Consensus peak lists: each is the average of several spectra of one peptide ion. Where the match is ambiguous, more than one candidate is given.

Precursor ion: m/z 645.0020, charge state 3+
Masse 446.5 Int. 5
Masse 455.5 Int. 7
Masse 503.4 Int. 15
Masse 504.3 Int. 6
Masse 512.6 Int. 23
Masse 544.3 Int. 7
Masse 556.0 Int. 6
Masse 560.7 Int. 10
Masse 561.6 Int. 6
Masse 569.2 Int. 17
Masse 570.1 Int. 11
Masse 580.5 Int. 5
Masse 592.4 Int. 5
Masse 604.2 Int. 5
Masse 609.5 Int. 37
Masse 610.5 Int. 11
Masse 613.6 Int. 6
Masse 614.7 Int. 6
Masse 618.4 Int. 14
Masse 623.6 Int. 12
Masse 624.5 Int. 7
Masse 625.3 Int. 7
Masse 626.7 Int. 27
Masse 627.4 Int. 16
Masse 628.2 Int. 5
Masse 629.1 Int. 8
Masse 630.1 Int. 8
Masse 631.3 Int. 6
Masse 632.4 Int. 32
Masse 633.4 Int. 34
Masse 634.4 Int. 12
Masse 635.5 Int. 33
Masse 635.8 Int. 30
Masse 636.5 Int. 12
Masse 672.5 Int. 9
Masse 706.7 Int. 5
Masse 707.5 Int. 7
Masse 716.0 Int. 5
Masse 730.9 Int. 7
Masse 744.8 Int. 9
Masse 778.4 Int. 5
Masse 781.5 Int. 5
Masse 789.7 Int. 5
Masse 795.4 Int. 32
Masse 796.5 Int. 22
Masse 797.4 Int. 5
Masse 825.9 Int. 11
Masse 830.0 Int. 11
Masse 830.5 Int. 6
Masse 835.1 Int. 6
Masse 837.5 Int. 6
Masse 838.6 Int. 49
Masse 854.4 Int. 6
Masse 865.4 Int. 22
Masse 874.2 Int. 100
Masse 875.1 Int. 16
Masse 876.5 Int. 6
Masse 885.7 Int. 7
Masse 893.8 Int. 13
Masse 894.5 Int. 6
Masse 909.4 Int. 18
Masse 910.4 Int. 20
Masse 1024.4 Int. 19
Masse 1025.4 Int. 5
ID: DAASKPLLLNDYEENLK
Posterior probability: 0.99
Other candidates: none
Monoisotopic mass: 1931.9840 Da; Share of listed intensity explained: 39%; Bonds covered: 10 of 16; Protein's organism: Schizosaccharomyces pombe
Interpreted peaks:
  503.4 y4 or b10-H2O++
  512.6 b10++ or y8++
  569.2 y9++
  632.4 y5
  716.0 b13++
  730.9 y12++
  795.4 y6
  837.5 b15++
  838.6 y14++
  874.2 y15++
  909.4 y16++ or b9
  910.4 y7
  1024.4 y8
  1025.4 y8 isotope

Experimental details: The sample material stems from Schizosaccharomyces pombe. Frag. method: CID. The fragment scans are low resolution (about ±0.5 m/z).